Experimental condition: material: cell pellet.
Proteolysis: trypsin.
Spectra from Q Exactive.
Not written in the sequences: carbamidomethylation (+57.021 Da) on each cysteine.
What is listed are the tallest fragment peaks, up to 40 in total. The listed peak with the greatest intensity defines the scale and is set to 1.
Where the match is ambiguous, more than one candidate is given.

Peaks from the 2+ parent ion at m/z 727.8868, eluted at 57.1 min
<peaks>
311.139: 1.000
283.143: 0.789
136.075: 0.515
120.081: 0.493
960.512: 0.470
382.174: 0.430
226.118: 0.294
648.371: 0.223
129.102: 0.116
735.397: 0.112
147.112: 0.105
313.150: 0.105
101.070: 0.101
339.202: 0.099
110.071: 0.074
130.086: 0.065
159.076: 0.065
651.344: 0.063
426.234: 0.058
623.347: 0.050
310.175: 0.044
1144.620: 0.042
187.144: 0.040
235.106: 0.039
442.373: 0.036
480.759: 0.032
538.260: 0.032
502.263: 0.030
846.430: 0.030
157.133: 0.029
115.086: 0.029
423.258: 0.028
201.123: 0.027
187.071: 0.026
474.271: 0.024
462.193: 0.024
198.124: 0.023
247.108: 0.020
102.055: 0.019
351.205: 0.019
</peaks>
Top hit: FYALPQSPQLYK (50%); or FYALPQSPQIYK (50%)
Leucine and isoleucine cannot be told apart here.
Observed mass: 1453.759 Da
Marked peaks (top candidate):
- imm Q, 101.07
- imm F, 120.08
- y1-H2O, 129.10
- y1-NH3, 130.09
- imm Y, 136.08
- y1, 147.11
- internal PQ-CO, 198.12
- internal PQ, 226.12
- internal YA, 235.11
- a2, 283.14
- y2, 310.18
- b2, 311.14
- internal PQS, 313.15
- internal LPQ, 339.20
- b3, 382.17
- y3, 423.26
- internal LPQS, 426.23
- y8 2+, 480.76
- internal PQLY, 502.26
- internal PQSPQ, 538.26
- y5, 648.37
- internal PQSPQL, 651.34
- y6, 735.40
- y7-NH3, 846.43
- y8, 960.51
- y10, 1144.62